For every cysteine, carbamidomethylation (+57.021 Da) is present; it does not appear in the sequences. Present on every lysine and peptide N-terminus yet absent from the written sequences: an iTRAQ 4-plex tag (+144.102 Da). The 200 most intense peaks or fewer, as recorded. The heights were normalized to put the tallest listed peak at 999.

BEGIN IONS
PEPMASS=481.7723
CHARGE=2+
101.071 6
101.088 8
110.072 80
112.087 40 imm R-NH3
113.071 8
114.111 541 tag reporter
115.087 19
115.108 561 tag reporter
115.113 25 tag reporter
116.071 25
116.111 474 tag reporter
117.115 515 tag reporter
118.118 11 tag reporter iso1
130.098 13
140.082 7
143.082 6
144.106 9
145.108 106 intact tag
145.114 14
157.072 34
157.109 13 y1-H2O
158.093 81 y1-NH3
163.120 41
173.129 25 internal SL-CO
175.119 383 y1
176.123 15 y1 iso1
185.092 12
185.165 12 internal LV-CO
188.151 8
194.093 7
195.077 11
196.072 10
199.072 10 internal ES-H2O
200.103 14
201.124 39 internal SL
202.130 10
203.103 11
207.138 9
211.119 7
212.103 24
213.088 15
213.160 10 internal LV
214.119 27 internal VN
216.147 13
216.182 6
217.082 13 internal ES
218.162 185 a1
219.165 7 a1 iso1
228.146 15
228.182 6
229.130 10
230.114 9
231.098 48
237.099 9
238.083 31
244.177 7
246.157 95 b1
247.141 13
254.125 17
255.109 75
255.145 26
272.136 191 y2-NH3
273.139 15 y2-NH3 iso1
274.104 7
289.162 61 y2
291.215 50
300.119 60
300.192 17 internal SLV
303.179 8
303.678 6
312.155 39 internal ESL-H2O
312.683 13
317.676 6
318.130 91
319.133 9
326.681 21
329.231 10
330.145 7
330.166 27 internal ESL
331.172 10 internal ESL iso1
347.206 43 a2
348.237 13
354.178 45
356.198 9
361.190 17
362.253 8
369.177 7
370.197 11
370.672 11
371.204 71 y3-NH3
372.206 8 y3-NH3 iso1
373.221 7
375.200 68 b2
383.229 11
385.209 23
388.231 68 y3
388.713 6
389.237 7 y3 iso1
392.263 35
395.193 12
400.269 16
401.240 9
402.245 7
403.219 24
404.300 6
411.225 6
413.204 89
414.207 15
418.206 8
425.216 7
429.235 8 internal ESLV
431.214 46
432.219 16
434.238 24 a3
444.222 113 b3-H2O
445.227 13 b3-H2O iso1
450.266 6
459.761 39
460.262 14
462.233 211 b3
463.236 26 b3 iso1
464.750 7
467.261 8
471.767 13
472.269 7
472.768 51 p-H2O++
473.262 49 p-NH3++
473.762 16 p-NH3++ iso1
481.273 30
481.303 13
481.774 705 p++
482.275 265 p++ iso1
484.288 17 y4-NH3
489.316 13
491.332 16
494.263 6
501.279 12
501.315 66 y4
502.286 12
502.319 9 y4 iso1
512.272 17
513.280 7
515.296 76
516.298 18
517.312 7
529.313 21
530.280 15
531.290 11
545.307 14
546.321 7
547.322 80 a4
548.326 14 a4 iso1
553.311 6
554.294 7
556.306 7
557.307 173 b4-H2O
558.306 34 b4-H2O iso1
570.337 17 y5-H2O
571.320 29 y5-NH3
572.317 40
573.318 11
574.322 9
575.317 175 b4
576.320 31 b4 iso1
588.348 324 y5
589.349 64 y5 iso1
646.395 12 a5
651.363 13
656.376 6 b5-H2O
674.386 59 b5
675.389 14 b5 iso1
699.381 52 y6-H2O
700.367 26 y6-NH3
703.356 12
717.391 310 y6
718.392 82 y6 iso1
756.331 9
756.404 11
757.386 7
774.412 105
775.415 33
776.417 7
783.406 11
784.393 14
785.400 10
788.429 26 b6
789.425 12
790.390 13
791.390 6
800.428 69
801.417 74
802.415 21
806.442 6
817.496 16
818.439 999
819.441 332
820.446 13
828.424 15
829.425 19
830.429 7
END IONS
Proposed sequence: TESLVNR, 0.99
Modified residues: only the fixed ones; Formula: C37[13C]3H71N12[15N]O14; Backbone bonds with an ion: 6 of 6; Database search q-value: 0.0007; Termini: one end was not made by the enzyme

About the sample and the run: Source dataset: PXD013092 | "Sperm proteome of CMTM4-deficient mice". Biological source: Mus musculus. Experimental condition: material: sperm; itraq mix: Cmtm4 knockout and wild type. Digestion: trypsin. Which instrument? Q Exactive.